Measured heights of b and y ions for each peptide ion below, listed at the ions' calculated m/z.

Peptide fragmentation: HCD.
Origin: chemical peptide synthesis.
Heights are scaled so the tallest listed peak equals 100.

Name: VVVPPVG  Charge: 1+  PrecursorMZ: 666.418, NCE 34
175.108	1	y2
199.144	6	b2
272.160	17	y3
369.213	100	y4
468.282	2	y5

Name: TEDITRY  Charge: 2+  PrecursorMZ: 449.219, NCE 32
182.081	1	y1
231.098	19	b2
338.182	5	y2
346.124	8	b3
439.230	23	y3
552.314	29	y4
667.341	100	y5
796.384	18	y6

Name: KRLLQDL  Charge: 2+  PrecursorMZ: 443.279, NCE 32
132.102	71	y1
247.129	62	y2
256.189	16	b4^2+
285.203	19	b2
320.219	8	b5^2+
375.187	5	y3
377.732	100	b6^2+
398.287	15	b3
488.271	2	y4
511.371	59	b4
639.430	95	b5
754.457	84	b6
757.457	18	y6

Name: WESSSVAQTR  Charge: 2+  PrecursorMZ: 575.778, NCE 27
175.119	1	y1
276.167	4	y2
316.129	34	b2
403.161	6	b3
404.225	6	y3
475.262	24	y4
574.331	11	y5
661.363	13	y6
748.395	18	y7
835.427	100	y8
964.469	18	y9

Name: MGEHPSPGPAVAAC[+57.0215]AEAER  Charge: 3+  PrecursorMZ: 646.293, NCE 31
175.119	14	y1
304.162	4	y2
368.158	18	y6^2+
368.658	3	b7^2+
375.199	20	y3
397.169	5	b8^2+
403.677	5	y7^2+
439.195	4	y8^2+
445.695	24	b9^2+
455.171	12	b4
481.213	79	b10^2+
504.241	27	y4
530.748	32	b11^2+
566.266	19	b12^2+
572.774	2	y11^2+
575.278	54	y5
601.785	4	b13^2+
639.255	9	b6
649.812	2	y13^2+
735.309	87	y6
736.308	21	b7
793.330	46	b8
806.346	100	y7
877.383	97	y8
961.420	92	b10
976.452	21	y9
1047.489	8	y10
1060.488	24	b11
1131.525	12	b12
1202.562	9	b13

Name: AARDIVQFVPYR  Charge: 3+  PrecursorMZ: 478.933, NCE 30
175.119	16	y1
207.608	1	b4^2+
218.121	11	y3^2+
264.150	2	b5^2+
267.655	2	y4^2+
313.685	4	b6^2+
338.182	4	y2
377.714	8	b7^2+
414.210	11	b4
435.235	100	y3
451.248	3	b8^2+
527.294	34	b5
534.303	22	y4
626.362	34	b6
646.859	2	y10^2+
681.372	40	y5
682.378	15	y11^2+
754.421	29	b7
809.430	14	y6
901.489	19	b8

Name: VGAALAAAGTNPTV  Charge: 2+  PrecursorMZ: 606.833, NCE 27
118.086	13	y1
157.097	7	b2
219.134	9	y2
228.134	17	b3
299.171	24	b4
316.187	100	y3
412.255	34	b5
430.230	21	y4
483.293	43	b6
554.330	40	b7
588.299	35	y6
625.367	38	b8
659.336	28	y7
730.373	17	y8
801.410	9	y9
897.479	55	b11
914.494	11	y10

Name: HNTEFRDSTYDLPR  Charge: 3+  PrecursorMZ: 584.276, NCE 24
252.109	20	b2
385.256	40	y3
635.315	40	y10^2+
683.787	60	b11^2+
750.360	60	y12^2+
807.381	100	y13^2+

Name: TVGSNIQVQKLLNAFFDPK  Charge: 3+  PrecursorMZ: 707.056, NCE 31
147.113	8	y1
201.123	36	b2
244.166	100	y2
258.145	4	b3
359.193	6	y3
506.261	5	y4
572.304	3	b6
596.840	1	y10^2+
653.329	7	y5
710.403	3	y12^2+
724.366	4	y6
774.433	6	y13^2+
830.975	4	y14^2+
838.409	11	y7
887.996	5	y15^2+
927.489	1	b9
931.512	4	y16^2+
951.493	17	y8
960.023	62	y17^2+
1064.578	7	y9
1192.672	4	y10
1320.731	6	y11
1419.799	3	y12
1547.858	1	y13

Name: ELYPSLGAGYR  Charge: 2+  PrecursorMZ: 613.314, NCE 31
175.119	4	y1
243.134	32	b2
395.204	3	y3
406.197	2	b3
410.719	37	y8^2+
466.241	4	y4
492.251	12	y9^2+
523.262	25	y5
636.346	12	y6
723.378	21	y7
820.431	100	y8
983.495	16	y9

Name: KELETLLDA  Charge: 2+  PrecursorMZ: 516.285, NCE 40
205.082	100	y2
258.145	16	b2
301.163	1	b5^2+
318.166	4	y3
371.229	20	b3
500.271	8	b4
601.319	16	b5
714.403	22	b6
827.487	3	b7
942.514	1	b8